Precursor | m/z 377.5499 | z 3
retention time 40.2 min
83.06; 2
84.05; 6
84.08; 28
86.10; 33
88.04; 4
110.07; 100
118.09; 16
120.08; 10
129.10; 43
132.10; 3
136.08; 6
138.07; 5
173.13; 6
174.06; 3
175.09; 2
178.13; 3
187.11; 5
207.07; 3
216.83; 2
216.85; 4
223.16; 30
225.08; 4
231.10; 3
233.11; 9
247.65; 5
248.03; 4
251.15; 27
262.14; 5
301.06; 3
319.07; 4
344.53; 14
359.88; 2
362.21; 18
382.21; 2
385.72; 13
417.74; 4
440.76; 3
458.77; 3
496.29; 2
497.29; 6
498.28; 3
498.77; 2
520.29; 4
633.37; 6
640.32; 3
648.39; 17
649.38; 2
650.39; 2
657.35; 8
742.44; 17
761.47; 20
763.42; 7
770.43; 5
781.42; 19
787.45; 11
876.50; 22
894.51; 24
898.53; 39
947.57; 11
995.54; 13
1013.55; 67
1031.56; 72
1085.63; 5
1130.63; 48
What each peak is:
mz,ion
118.09,y1 +V
233.11,y2 +D
440.76,y7^2+
497.29,y8^2+ +L
251.15,b2 +HL
247.65,b4^2+ +SR
657.35,b5 +Y
770.43,b6 +L
385.72,b6^2+
898.53,b7 +K
1013.55,b8 +D
640.32,b5-NH3
995.54,b8-H2O
498.28,b8-H2O^2+
498.77,b8-NH3^2+
223.16,a2
742.44,a6
1130.63,precursor
520.29,int. LSRY
84.08,K-NH3 immonium
86.10,L/I immonium
88.04,D immonium
110.07,H immonium
136.08,Y immonium
Leading candidate: HLSRYLKDV
Assignment confidence: near certain
PTMs: none | Precursor error: +3.1 ppm | Backbone bonds with an ion: 7 of 8 | Protein match: BOS complex subunit NCLN (NCLN, Q969V3) | Protein positions: 482-490 | Organism: Homo sapiens | Residues the ladder does not order: S3-R4

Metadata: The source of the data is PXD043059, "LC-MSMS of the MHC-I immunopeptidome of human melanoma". Sample organism: Homo sapiens. Recorded for this sample: extract: MHC class I immunoprecipitated peptides. The peptides under study were measured in the absence of a protease digestion step. Mass spectrometer: orbitrap.